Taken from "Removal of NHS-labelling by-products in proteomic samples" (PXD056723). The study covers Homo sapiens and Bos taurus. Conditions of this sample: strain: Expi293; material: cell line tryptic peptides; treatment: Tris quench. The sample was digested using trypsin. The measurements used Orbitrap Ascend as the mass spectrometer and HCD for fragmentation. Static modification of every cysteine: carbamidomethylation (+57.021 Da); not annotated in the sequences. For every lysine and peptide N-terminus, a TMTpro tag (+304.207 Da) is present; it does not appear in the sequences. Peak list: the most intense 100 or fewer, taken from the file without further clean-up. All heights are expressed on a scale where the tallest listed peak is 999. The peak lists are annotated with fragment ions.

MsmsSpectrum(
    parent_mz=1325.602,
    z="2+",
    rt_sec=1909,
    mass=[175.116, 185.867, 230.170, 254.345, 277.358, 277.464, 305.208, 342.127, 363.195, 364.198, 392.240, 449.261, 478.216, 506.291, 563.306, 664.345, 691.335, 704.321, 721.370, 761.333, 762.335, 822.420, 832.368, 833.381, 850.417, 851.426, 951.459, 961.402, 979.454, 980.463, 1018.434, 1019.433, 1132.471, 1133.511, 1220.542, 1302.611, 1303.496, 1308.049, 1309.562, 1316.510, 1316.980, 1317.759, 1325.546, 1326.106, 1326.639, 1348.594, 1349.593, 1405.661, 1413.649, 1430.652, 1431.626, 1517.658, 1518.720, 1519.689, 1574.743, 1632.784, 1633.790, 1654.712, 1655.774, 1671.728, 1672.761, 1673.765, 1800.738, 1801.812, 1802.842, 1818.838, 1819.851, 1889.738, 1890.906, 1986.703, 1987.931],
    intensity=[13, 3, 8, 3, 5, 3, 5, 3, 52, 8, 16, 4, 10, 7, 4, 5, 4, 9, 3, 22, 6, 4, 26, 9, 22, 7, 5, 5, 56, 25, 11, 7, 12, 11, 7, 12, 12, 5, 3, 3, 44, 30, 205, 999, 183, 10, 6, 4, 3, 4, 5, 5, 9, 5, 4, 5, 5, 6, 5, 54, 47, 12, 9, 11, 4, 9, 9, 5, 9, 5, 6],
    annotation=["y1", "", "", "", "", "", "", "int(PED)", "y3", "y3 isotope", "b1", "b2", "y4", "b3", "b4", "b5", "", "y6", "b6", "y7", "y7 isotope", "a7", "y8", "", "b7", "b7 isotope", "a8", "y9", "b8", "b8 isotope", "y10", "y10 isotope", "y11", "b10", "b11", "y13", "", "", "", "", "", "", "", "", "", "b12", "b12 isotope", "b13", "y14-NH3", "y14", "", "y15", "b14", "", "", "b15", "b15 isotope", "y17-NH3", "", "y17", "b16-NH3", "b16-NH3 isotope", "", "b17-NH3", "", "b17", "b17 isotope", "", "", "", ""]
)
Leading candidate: SGGGTGEEPGSQGLNGEAGPEDSTR, 99%
Modified residues: only the fixed ones | Share of listed intensity explained: 27% | Bonds covered: 21 of 24 | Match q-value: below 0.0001 | Species: Homo sapiens | Observed mass: 2649.189 Da | Order taken from the database: P9-G10, P20-E21, S23-T24